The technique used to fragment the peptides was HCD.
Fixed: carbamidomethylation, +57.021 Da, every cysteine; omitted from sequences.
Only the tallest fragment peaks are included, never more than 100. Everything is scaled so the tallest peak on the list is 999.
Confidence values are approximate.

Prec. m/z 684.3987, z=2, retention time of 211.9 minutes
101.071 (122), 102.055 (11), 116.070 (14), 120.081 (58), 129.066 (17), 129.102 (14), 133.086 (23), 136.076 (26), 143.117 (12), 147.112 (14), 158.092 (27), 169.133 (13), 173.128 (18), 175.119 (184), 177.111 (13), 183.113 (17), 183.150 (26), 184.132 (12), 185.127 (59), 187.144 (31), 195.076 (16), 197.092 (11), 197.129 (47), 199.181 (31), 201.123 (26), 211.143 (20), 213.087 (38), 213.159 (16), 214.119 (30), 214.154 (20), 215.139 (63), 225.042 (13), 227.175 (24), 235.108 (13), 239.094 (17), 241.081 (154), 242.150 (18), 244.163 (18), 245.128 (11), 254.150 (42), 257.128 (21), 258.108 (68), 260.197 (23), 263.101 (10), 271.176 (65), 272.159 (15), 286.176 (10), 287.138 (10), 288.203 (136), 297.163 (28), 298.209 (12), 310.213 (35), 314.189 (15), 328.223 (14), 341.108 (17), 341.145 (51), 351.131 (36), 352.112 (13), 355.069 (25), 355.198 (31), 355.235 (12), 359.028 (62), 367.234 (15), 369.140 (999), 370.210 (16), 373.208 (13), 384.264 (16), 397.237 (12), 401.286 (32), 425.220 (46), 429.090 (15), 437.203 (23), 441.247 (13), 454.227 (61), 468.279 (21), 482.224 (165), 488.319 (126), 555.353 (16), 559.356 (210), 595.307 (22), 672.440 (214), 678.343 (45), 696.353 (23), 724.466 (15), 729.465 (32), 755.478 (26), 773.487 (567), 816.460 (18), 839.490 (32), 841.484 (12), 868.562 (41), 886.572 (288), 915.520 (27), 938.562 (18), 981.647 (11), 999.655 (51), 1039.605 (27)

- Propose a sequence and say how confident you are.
  (-17.03)-QEQLLTLASILR
Posterior probability: 0.99

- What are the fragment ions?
  y1 175.119, y2 288.203, y3 401.286, y4 488.319, y5 559.356, y6 672.440, y7 773.487, y8 886.572, y9 999.655, b2 241.081, b3 369.140, b4 482.224, b5 595.307, b6 696.353, y1-NH3 158.092, y2-NH3 271.176, y3-NH3 384.264, y7-H2O 755.478, y8-H2O 868.562, y9-H2O 981.647, y10-H2O^2 555.353, b3-H2O 351.131, b3-NH3 352.112, b6-H2O 678.343, a2 213.087, a3 341.145, a4 454.227, internal-SI-CO 173.128, internal-SI-H2O 183.113, internal-LA 185.127, internal-LT-CO 187.144, internal-LT-H2O 197.129, internal-LL-CO 199.181, internal-SI 201.123, internal-QL-CO 214.154, internal-LT 215.139, internal-LL 227.175, internal-QL 242.150, internal-LAS-H2O 254.150, internal-EQ 258.108, internal-LAS 272.159, internal-TLA 286.176, internal-LLT-H2O 310.213, internal-LLT 328.223, internal-QLL 355.235, internal-TLAS 373.208, Q immonium 101.071, E immonium 102.055

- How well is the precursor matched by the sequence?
  The theoretical m/z is 684.3983, which gives an error of +0.6 ppm.